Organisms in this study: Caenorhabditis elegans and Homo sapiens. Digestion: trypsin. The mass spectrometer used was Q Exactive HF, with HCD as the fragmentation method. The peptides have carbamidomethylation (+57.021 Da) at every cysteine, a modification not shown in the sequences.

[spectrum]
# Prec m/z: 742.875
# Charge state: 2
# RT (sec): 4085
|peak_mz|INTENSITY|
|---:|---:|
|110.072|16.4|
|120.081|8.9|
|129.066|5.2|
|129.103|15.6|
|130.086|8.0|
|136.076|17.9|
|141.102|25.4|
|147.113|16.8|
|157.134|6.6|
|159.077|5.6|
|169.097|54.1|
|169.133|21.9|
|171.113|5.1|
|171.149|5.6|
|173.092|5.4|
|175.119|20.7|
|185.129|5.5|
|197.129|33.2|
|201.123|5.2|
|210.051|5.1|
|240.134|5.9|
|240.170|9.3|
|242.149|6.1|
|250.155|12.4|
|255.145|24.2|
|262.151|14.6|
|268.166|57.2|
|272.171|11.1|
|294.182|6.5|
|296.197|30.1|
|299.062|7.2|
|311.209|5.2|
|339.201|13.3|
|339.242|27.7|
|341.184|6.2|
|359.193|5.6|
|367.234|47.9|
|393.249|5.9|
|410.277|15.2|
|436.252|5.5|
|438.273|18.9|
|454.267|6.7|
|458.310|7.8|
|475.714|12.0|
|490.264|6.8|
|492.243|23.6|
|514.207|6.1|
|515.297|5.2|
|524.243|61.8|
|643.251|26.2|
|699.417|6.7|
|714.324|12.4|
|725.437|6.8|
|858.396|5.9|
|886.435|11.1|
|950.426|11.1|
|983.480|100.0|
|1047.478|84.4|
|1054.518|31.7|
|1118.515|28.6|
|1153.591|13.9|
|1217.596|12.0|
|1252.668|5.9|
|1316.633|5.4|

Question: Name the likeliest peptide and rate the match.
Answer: APVVAPPM[Oxidation]SEVESR
How sure: 99%

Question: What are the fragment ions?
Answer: 141.102 is a2; 169.097 is b2; 169.133 is internal-PV-CO; 171.113 is internal-VA; 175.119 is y1; 197.129 is internal-PV; 240.170 is a3; 250.155 is b3-H2O; 262.151 is y2; 268.166 is b3; 296.197 is internal-PVV; 339.242 is a4; 367.234 is b4; 410.277 is a5; 438.273 is b5; 475.714 is y8++; 490.264 is y4; 492.243 is y9-CH4SO++; 524.243 is y9++; 950.426 is y8; 983.480 is y9-CH4SO; 1047.478 is y9; 1054.518 is y10-CH4SO; 1118.515 is y10; 1153.591 is y11-CH4SO